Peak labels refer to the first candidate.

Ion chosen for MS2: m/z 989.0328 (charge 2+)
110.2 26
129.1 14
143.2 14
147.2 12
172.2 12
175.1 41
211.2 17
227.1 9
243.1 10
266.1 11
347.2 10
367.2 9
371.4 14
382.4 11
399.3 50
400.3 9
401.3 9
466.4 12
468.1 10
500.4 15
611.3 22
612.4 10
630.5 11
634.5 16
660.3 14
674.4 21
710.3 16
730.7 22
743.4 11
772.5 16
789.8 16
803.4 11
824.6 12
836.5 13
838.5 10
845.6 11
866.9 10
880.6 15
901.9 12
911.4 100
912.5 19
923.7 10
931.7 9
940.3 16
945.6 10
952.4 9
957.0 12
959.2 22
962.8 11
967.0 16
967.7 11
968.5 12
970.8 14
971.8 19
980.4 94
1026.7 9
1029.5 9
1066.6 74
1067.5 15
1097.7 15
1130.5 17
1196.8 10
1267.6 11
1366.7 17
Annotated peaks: {"imm. H": 110.2, "b2": 172.2, "y1": 175.1, "b3": 243.1, "a4": 371.4, "b4": 399.3, "b4 isotope": 400.3, "y5": 630.5, "b14(2+)": 674.4, "y7": 824.6, "b17(2+)": 845.6, "b9": 880.6, "y8": 911.4, "y8 isotope": 912.5, "prec-18(2+)": 980.4, "y9": 1026.7, "b11": 1066.6, "b11 isotope": 1067.5, "y10": 1097.7, "y11": 1196.8}
Shortlist:
1) GNARPSVVVADSGHLTQLR, 0.99
PTMs: none
Molecular formula: C83H141N29O27
Calculated monoisotopic mass: 1976.0552 Da
Error: -2.1 ppm
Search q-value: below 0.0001
Neutral mass: 1976.051 Da
Order taken from the database: G1-N2, P5-V8, G13-H14, L15-Q17

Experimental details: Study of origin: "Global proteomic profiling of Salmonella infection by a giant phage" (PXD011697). Sample conditions: organism: Salmonella enterica serovar Typhimurium; material: cells; medium: M9CA medium with glucose. Cleaved with trypsin. MS used: Orbitrap Fusion Lumos. Expect fragment mass errors of up to 0.5 m/z.